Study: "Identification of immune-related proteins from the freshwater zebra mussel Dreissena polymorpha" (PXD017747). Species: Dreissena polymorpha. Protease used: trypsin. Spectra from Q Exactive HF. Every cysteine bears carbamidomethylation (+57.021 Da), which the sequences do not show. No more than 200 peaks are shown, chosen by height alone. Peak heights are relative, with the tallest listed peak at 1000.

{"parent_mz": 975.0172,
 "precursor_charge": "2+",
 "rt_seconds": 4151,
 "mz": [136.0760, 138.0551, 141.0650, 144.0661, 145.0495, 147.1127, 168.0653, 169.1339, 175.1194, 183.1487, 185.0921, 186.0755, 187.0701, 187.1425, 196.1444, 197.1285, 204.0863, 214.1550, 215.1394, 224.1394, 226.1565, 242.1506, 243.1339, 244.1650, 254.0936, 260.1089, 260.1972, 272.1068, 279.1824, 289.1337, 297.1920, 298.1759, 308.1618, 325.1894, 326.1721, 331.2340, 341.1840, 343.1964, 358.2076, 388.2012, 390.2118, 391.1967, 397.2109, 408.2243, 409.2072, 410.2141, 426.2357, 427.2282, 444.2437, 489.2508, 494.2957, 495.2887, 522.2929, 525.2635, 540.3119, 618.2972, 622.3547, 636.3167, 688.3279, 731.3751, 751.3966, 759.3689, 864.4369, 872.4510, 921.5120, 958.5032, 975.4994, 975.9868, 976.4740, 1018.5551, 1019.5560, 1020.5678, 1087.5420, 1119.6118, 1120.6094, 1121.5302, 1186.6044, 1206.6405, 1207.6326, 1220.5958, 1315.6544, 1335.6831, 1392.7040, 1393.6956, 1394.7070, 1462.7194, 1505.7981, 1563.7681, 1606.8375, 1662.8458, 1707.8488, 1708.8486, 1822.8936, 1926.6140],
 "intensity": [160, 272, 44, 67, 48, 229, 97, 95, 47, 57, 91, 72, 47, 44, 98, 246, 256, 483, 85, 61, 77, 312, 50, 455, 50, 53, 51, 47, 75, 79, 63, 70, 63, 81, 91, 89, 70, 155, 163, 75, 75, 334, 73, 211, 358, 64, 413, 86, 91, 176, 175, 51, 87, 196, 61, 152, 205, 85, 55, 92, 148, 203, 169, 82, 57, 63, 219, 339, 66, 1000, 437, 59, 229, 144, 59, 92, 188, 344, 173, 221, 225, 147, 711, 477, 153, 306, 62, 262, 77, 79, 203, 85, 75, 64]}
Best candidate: QITTIGESTPGLEQYAIK
Estimated probability: 0.99
Close rivals: none found
Mods: none
Formula: C86H141N21O30
Theoretical neutral mass: 1948.0153 Da
Mass error: +2.3 ppm
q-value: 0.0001
From protein: T-complex protein 1 subunit theta (DPMN_046421, A0A9D4I0I3)
Observed mass: 1948.020 Da
Peak labels: Imm-Y at 136.0760; y(1) at 147.1127; int GE at 187.0701; int IT-CO at 187.1425; int IT-H2O at 197.1285; a(2) at 214.1550; int IT at 215.1394; b(2)-H2O at 224.1394; b(2) at 242.1506; int LE at 243.1339; y(2) at 260.1972; b(3)-H2O at 325.1894; b(3)-NH3 at 326.1721; y(3) at 331.2340; b(3) at 343.1964; int PGLE at 397.2109; b(4)-H2O at 426.2357; b(4) at 444.2437; y(4) at 494.2957; int PGLEQ at 525.2635; b(5)-NH3 at 540.3119; y(5) at 622.3547; int PGLEQY at 688.3279; y(6) at 751.3966; y(8) at 921.5120; y(9) at 1018.5551; y(9) M+1 at 1019.5560; y(9) M+2 at 1020.5678; y(10) at 1119.6118; y(10) M+1 at 1120.6094; y(11) at 1206.6405; y(12) at 1335.6831; y(13) at 1392.7040; y(13) M+1 at 1393.6956; y(13) M+2 at 1394.7070; y(14) at 1505.7981; y(15) at 1606.8375
Looks chimeric with: KCVTFEVEQVIEMNPK/2 at m/z 975.98, with y(2) at 244.1650; b(2) at 289.1337; y(3) at 358.2076; b(3) at 388.2012; b(4) at 489.2508; b(5) at 636.3167; y(6) at 731.3751; y(8) at 958.5032; y(9) at 1087.5420; b(9) at 1121.5302; b(10) at 1220.5958; y(11) at 1315.6544; b(12) at 1462.7194; y(13) at 1563.7681; y(14) at 1662.8458